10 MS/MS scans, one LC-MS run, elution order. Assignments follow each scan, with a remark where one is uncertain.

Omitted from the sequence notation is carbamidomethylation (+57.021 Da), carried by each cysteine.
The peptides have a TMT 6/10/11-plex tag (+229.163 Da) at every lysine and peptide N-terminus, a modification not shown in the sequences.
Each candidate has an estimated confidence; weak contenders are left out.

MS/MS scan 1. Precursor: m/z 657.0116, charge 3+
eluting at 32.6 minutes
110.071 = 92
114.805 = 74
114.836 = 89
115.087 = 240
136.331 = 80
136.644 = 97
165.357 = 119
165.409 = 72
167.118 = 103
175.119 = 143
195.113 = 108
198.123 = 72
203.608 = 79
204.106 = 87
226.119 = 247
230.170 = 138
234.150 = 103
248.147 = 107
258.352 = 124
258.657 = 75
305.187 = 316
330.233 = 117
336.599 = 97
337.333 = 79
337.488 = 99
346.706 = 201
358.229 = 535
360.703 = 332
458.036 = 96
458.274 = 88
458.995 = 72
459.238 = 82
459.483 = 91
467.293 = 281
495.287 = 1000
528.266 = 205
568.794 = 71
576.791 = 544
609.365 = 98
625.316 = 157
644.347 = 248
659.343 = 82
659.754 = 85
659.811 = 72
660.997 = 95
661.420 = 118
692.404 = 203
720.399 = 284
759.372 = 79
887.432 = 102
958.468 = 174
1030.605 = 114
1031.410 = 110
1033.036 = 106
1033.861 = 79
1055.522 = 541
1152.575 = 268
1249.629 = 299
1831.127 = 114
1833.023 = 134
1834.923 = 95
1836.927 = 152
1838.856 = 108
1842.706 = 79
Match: QHPQPPPAQN[+0.9840]QNQVR
Match probability: 95%
Bond coverage: 10 of 14; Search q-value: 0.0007; Species: Mus musculus
Assignments: 495.29 b(2) | 576.79 y(10)(2+) | 1055.52 y(9) | 358.23 b(1) | 360.70 b(4)(2+) | 1249.63 y(11) | 720.40 b(4) | 467.29 a(2) | 1152.58 y(10) | 644.35 y(5) | 226.12 PQ internal | 528.27 y(9)(2+) | 692.40 a(4) | 958.47 y(8) | 625.32 y(11)(2+) | 175.12 y(1) | 230.17 whole tag | 330.23 a(1) | 195.11 PP internal | 248.15 b(2)(2+) | 167.12 PP-CO internal | 887.43 y(7) | 110.07 immonium H | 759.37 y(6) | 198.12 PQ-CO internal

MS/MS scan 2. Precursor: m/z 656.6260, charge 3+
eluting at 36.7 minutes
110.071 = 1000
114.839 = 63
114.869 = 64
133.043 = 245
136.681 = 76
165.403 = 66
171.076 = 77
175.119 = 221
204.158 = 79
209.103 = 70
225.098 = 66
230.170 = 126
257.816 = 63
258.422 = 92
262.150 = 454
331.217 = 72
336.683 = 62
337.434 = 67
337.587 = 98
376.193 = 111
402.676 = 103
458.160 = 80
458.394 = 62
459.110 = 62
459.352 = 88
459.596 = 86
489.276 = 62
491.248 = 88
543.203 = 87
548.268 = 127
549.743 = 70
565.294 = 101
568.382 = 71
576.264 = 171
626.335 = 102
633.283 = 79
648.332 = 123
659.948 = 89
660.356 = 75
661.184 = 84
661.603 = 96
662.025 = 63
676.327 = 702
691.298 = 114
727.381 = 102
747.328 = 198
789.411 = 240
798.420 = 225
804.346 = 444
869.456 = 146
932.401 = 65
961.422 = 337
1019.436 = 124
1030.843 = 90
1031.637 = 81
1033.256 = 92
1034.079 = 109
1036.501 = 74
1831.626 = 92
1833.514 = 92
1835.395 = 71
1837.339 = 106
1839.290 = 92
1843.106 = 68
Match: TCGQICSGAP[+15.9949]GEQDSR
Match probability: 90%
Bond coverage: 11 of 15; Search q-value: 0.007; Species: Mus musculus
Assignments: 676.33 b(4) | 262.15 y(2) | 804.35 y(7) | 133.04 immonium C(cam) | 789.41 b(5) | 175.12 y(1) | 548.27 b(3) | 230.17 whole tag | 1019.44 y(10) | 648.33 a(4) | 691.30 y(6) | 402.68 y(7)(2+) | 491.25 b(2) | 543.20 P[+15.9949]GEQD internal | 331.22 b(1) | 932.40 y(9)

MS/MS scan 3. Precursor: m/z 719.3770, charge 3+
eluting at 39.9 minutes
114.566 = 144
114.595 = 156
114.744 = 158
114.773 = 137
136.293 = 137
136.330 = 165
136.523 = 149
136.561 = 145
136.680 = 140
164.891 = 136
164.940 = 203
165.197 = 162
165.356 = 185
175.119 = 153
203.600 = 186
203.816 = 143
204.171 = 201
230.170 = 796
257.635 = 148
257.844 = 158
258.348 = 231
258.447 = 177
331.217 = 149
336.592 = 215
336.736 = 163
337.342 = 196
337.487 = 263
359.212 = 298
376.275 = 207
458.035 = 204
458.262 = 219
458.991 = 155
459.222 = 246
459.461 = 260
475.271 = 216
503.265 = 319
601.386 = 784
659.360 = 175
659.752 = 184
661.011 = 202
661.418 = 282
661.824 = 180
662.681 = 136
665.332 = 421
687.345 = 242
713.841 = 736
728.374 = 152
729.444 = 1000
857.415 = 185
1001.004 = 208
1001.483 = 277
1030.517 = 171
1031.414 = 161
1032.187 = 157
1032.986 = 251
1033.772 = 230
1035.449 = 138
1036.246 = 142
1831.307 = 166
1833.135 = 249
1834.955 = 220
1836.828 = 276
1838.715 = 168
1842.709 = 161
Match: EGSPGAEGSPGRDGAPGAK via the M+1 peak
Match probability: 90%
Bond coverage: 7 of 18; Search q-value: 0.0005; Species: Mus musculus
Assignments: 729.44 y(6) | 230.17 whole tag | 601.39 y(4) | 713.84 b(13)(2+) | 503.27 b(3) | 359.21 b(1) | 475.27 a(3) | 376.28 y(1) | 857.42 b(7) | 728.37 b(6) | 331.22 a(1)

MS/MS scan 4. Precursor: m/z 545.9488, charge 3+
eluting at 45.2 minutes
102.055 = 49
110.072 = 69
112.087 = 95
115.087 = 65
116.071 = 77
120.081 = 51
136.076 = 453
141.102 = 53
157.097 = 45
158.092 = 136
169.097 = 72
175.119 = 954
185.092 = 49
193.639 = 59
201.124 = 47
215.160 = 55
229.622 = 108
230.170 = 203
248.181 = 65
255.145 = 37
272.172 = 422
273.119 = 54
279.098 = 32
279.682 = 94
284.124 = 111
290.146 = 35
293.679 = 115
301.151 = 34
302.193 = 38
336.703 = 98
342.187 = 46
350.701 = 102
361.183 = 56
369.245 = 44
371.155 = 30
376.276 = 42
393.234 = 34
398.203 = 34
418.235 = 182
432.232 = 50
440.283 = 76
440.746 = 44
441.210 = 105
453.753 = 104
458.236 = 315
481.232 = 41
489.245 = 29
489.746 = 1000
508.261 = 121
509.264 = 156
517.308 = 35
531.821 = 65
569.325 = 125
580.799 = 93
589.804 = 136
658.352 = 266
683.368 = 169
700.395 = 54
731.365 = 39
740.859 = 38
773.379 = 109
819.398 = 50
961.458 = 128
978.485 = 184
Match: RAENYDISPADR
Match probability: 99%
Bond coverage: 9 of 11; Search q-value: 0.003; Species: Mus musculus; Termini: one end was not made by the enzyme
Assignments: 489.75 b(6)(2+) | 175.12 y(1) | 136.08 immonium Y | 458.24 y(4) | 658.35 y(6) | 230.17 whole tag | 978.49 b(6) | 683.37 b(4)-NH3 | 158.09 y(1)-NH3 | 589.80 b(8)(2+) | 961.46 b(6)-NH3 | 569.33 b(3)-NH3 | 293.68 b(3)(2+) | 284.12 PAD internal | 773.38 y(7) | 229.62 y(4)(2+) | 441.21 y(4)-NH3 | 350.70 b(4)(2+) | 112.09 immonium R-NH3 | 580.80 b(8)-H2O(2+) | 440.28 b(2)-NH3 | 169.10 PA internal | 193.64 b(1)(2+) | 361.18 y(3) | 273.12 y(2)-NH3 | 700.40 b(4) | 141.10 PA-CO internal | 432.23 b(5)(2+) | 102.06 immonium E | 185.09 SP internal | 201.12 IS internal | 342.19 b(4)-NH3(2+) | 157.10 SP-CO internal | 481.23 b(6)-NH3(2+) | 731.37 b(11)(2+) | 290.15 y(2) | 279.10 YD internal | 371.16 SPAD internal

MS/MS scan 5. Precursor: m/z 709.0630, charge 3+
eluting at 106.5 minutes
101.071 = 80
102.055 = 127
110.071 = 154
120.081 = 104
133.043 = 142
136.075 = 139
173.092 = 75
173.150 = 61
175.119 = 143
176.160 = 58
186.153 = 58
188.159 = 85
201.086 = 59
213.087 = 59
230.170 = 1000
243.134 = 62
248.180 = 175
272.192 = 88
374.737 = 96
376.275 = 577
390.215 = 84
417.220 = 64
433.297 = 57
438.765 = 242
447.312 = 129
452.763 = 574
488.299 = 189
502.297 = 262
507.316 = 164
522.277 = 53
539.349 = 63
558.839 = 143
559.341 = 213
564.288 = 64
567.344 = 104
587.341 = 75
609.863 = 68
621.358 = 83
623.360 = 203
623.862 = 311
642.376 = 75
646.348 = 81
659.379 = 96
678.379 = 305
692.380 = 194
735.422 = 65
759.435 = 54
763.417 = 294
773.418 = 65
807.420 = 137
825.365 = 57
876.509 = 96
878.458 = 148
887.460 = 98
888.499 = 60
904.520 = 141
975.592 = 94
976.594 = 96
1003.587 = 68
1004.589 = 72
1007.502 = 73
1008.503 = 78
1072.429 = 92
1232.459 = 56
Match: RYNLQVLEAEGNMK via the M+2 peak
Match probability: 99%
Bond coverage: 9 of 13; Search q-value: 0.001; Species: Mus musculus
Assignments: 230.17 whole tag | 376.28 y(1) | 452.76 b(5)(2+) | 623.86 b(8)(2+) 13C | 678.38 y(4) | 502.30 b(6)(2+) | 559.34 b(7)(2+) 13C | 623.36 b(8)(2+) | 507.32 y(2) | 878.46 y(6) | 558.84 b(7)(2+) | 904.52 b(5) | 136.08 immonium Y | 807.42 y(5) | 102.06 immonium E | 976.59 a(6) 13C | 975.59 a(6) | 621.36 y(3) | 646.35 b(3)-NH3 | 101.07 immonium Q | 1008.50 y(7) 13C | 1007.50 y(7) | 1004.59 b(6) 13C | 1003.59 b(6) | 759.44 b(4)-NH3

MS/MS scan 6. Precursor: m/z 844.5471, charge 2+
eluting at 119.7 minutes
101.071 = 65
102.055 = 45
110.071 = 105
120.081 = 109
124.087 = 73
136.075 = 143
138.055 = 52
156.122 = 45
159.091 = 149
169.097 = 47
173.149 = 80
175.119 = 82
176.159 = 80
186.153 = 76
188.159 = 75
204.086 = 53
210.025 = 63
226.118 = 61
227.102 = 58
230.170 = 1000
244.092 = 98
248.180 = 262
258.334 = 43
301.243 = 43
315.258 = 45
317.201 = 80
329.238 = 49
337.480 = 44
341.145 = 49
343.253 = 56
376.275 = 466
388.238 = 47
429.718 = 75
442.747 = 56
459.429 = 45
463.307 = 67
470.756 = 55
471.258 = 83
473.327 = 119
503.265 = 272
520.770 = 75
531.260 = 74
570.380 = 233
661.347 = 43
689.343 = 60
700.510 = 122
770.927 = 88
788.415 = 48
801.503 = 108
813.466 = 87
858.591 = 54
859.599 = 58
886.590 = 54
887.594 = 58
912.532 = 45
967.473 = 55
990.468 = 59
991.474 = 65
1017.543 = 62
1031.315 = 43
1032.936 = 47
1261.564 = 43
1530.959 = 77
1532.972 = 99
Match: LKWPQLSK via the M+1 peak
Match probability: 95%
Bond coverage: 5 of 7; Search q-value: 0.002; Species: Mus musculus
Assignments: 230.17 whole tag | 376.28 y(1) | 159.09 immonium W | 700.51 b(2) | 801.50 y(5) | 463.31 y(2) | 101.07 immonium Q | 887.59 b(3) 13C | 859.60 a(3) 13C | 343.25 b(1) | 886.59 b(3) | 858.59 a(3) | 315.26 a(1)

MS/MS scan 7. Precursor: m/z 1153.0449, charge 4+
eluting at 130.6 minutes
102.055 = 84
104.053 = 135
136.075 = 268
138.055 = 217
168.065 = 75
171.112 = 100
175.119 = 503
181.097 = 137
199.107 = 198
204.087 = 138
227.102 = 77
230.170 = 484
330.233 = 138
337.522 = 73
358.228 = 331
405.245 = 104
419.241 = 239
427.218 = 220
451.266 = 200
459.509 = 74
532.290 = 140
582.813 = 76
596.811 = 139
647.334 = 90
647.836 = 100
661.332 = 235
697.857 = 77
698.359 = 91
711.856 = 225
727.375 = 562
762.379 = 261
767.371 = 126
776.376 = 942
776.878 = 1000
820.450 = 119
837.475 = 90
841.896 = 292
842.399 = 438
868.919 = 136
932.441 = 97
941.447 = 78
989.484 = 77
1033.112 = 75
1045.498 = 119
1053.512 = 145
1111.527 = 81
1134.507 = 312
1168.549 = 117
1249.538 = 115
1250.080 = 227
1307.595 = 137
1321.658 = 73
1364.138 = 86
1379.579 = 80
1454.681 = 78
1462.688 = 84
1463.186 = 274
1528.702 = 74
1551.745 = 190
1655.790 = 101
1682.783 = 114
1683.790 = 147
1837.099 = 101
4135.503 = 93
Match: QPRPEPEEETEMPTLDYN[+0.9840]DQIEKEDYEDFEYIR via the M+2 peak
Match probability: 60%
Alternative assignments: QPRPEPEEETEMPTLDYNDQIEKEDYEDFEYIR via the M+3 peak (prob. 25%); QPRPEPEEETEMPTLDYNDQ[+0.9840]IEKEDYEDFEYIR via the M+2 peak (prob. 5%)
Either deamidation, or the instrument picked a heavier isotope.
Species: Mus musculus
Assignments, assuming the first: 776.88 b(11)(2+) 13C | 776.38 b(11)(2+) | 727.38 y(5) | 175.12 y(1) | 230.17 whole tag | 842.40 y(6) | 358.23 b(1) | 1134.51 y(8) | 841.90 b(12)(2+) | 1463.19 y(21)(2+) | 136.08 immonium Y | 419.24 b(5)(2+) | 661.33 b(9)(2+) | 1250.08 y(17)(2+) | 711.86 b(10)(2+) | 427.22 PTLD internal | 451.27 y(3) | 199.11 PT internal | 1551.75 b(11) | 1683.79 b(12) 13C | 1053.51 y(14)(2+) | 532.29 b(7)(2+) | 596.81 b(8)(2+) | 330.23 a(1) | 1307.60 y(18)(2+) | 181.10 PT-H2O internal | 104.05 immonium M | 767.37 b(11)-H2O(2+) | 820.45 b(5)-NH3 | 1168.55 y(16)(2+) | 1249.54 y(9) | 1682.78 b(12) | 171.11 PT-CO internal | 932.44 b(14)-NH3(2+) | 837.48 b(5) | 1364.14 y(19)(2+) | 102.06 immonium E | 989.48 y(13)(2+) | 227.10 PE internal | 1528.70 y(22)(2+) | 1321.66 b(9)

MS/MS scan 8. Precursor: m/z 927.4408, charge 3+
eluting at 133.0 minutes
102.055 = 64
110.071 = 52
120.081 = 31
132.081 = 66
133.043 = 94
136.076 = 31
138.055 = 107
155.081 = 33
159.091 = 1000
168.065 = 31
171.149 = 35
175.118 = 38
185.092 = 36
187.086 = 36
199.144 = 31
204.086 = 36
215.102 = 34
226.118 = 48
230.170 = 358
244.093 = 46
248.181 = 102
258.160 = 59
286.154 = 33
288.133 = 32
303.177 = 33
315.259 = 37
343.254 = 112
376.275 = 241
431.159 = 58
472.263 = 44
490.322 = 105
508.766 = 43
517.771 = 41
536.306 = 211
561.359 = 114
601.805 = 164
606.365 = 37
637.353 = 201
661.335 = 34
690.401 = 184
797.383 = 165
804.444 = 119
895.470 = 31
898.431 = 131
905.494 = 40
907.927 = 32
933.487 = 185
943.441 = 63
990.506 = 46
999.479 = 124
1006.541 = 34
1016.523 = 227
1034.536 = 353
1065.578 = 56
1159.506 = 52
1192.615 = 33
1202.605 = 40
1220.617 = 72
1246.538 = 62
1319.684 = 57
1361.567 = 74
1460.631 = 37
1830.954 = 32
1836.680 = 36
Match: IFAENETWVVDSCTTCTCK via the M+1 peak
Match probability: 99%
Bond coverage: 18 of 18; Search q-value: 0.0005; Species: Mus musculus
Assignments: 159.09 immonium W | 230.17 whole tag | 1034.54 b(7) | 376.28 y(1) | 1016.52 b(7)-H2O | 536.31 y(2) | 637.35 y(3) | 933.49 b(6) | 690.40 b(4) | 797.38 y(4) | 898.43 y(5) | 999.48 y(6) | 804.44 b(5) | 561.36 b(3) | 343.25 b(1) | 490.32 b(2) | 133.04 immonium C(cam) | 1361.57 y(9) | 1220.62 b(8) | 102.06 immonium E | 1246.54 y(8) | 258.16 WV-CO internal | 1319.68 b(9) | 1159.51 y(7) | 244.09 EN internal | 1202.61 b(8)-H2O | 905.49 a(6) | 315.26 a(1) | 1460.63 y(10) | 171.15 VV-CO internal | 215.10 VD internal | 1006.54 a(7) | 286.15 WV internal | 1192.62 a(8) | 288.13 TW internal | 199.14 VV internal | 120.08 immonium F

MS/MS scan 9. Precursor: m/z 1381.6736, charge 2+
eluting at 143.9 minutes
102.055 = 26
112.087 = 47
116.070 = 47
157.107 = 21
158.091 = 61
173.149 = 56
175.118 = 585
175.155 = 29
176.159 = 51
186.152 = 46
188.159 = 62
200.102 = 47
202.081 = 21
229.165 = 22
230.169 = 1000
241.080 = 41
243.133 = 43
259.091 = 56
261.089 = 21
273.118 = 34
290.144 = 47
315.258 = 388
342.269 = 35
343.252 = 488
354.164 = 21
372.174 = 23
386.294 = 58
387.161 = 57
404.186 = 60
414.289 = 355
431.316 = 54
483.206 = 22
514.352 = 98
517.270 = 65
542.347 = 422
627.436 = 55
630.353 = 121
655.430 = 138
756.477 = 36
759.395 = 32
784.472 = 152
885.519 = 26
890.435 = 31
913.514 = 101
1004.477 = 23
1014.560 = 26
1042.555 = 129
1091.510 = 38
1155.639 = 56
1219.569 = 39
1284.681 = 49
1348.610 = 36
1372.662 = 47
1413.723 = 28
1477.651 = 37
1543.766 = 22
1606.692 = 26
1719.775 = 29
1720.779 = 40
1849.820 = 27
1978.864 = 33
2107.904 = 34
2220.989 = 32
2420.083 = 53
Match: IAQLEEELEEEQSNMELLNDR via the M+1 peak
Match probability: 99%
Bond coverage: 20 of 20; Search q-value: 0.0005; Species: Mus musculus
Assignments: 230.17 whole tag | 175.12 y(1) | 343.25 b(1) | 542.35 b(3) | 315.26 a(1) | 414.29 b(2) | 784.47 b(5) | 655.43 b(4) | 1042.56 b(7) | 630.35 y(5) | 913.51 b(6) | 514.35 a(3) | 517.27 y(4) | 158.09 y(1)-NH3 | 404.19 y(3) | 386.29 a(2) | 387.16 y(3)-NH3 | 259.09 EE internal | 1155.64 b(8) | 627.44 a(4) | 1284.68 b(9) | 290.14 y(2) | 112.09 immonium R-NH3 | 1372.66 prec-NH3(2+) | 200.10 AQ internal | 243.13 LE internal | 241.08 EE-H2O internal | 1720.78 y(14) 13C | 1219.57 y(10) | 1091.51 y(9) | 1477.65 y(12) | 756.48 a(5) | 1348.61 y(11) | 273.12 y(2)-NH3 | 759.40 y(6) | 890.44 y(7) | 1719.78 y(14) | 1413.72 b(10) | 1606.69 y(13) | 1014.56 a(7) | 885.52 a(6) | 102.06 immonium E | 372.17 LEE internal | 1004.48 y(8) | 157.11 y(1)-H2O | 354.16 LEE-H2O internal | 261.09 ME internal | 202.08 SN internal

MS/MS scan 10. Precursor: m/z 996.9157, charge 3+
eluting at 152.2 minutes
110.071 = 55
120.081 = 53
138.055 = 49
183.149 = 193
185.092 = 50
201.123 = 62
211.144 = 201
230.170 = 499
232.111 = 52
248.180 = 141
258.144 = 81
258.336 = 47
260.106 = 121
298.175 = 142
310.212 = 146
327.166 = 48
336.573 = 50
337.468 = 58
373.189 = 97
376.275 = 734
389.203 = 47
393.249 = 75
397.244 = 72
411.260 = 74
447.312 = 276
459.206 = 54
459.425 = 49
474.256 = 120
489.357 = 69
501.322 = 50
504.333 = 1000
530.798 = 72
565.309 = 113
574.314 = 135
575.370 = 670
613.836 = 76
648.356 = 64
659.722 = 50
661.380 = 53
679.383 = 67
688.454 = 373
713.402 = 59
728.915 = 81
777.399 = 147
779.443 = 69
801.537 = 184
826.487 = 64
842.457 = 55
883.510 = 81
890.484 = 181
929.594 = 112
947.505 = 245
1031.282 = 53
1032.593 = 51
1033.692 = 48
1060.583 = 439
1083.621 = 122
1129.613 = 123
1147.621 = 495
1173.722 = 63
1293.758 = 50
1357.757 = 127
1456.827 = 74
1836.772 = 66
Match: GTLM[+15.9949]ELGISPIVTSGLIMQLLAGAK via the M+1 peak
Match probability: 99%
Bond coverage: 17 of 24; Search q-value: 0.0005
Assignments: 504.33 y(3) | 376.28 y(1) | 575.37 y(4) | 230.17 whole tag | 1147.62 b(9) | 1060.58 b(8) | 688.45 y(5) | 447.31 y(2) | 947.51 b(7) | 211.14 PI internal | 183.15 PI-CO internal | 801.54 y(6) | 890.48 b(6) | 777.40 b(5) | 310.21 PIV internal | 298.18 ISP internal | 1357.76 b(11) | 1129.61 b(9)-H2O | 1083.62 b(9)-CH4SO | 260.11 MQ internal | 929.59 y(7) | 373.19 IMQ internal | 883.51 b(7)-CH4SO | 258.14 GIS internal | 1456.83 b(12) | 411.26 ISPI internal | 397.24 SPIV internal | 826.49 b(6)-CH4SO | 648.36 b(4) | 1173.72 y(9) | 201.12 IS internal | 713.40 b(5)-CH4SO | 232.11 MQ-CO internal | 1032.59 a(8) | 185.09 SP internal | 501.32 b(3) | 1293.76 b(11)-CH4SO

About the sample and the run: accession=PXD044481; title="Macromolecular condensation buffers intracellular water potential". The sample was obtained from Mus musculus. Experimental condition: material: primary lung fibroblasts; tmt channels: control, hypoosmotic, hyperosmotic, low temperature, high temperature (duplicates) mixed in one run. Digestion: trypsin. Fragmentation by HCD; spectra measured on Q Exactive.